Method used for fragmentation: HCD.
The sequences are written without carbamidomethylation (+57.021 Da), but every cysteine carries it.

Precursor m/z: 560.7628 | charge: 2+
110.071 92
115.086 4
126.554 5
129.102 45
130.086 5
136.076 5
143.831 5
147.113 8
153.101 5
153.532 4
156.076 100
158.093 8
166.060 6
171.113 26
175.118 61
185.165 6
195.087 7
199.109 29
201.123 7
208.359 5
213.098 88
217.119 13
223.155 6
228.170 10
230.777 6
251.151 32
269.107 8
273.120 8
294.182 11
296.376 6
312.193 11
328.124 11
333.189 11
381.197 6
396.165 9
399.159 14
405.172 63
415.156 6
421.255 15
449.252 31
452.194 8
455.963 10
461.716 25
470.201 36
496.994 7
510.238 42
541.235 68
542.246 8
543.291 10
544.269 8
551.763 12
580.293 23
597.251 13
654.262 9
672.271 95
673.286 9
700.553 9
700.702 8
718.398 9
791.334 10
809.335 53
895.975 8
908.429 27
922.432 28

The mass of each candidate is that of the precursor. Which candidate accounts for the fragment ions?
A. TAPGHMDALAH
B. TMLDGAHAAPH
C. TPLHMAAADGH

Candidate C. Count of matched b and y ions: 2 for A, 2 for B and 17 for C.

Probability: 99%
Fragment assignments: 110.071 (immonium H); 156.076 (y1); 171.113 (a2); 195.087 (y2-H2O); 199.109 (b2); 213.098 (y2); 223.155 (internal LH-CO); 251.151 (internal LH); 269.107 (internal HM); 294.182 (b3-H2O); 312.193 (b3); 328.124 (y3); 396.165 (y8-H2O(2+)); 399.159 (y4); 405.172 (y8(2+)); 421.255 (a4); 449.252 (b4); 452.194 (y5-H2O); 461.716 (y9(2+)); 470.201 (y5); 510.238 (y10(2+)); 541.235 (y6); 551.763 (precursor-H2O(2+)); 580.293 (b5); 654.262 (y7-H2O); 672.271 (y7); 791.334 (y8-H2O); 809.335 (y8); 908.429 (b9); 922.432 (y9)